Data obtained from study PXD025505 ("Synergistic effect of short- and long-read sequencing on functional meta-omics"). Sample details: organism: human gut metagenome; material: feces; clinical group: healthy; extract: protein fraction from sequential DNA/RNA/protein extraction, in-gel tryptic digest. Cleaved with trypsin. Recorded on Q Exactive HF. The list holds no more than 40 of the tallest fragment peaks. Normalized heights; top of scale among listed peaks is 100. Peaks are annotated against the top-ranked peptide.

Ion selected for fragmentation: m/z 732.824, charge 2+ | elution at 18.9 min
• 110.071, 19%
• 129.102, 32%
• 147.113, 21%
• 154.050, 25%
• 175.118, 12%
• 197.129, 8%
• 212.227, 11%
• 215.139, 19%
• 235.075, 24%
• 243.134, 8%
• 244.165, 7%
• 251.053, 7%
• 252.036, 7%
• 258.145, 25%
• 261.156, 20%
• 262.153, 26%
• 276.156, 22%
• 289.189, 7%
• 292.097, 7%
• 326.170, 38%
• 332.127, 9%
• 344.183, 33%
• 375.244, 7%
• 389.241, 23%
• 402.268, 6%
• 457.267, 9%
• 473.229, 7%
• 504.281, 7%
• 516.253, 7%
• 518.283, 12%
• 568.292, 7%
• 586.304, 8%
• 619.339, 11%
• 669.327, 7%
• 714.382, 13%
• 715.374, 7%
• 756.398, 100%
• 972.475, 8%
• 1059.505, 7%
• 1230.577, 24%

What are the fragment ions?
y1 175.118
b2 235.075
b3 292.097
y6 756.398
y8 972.475
y9 1059.505
y11 1230.577

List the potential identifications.
SM(ox)GNSTDPQEINR (firm, 99%)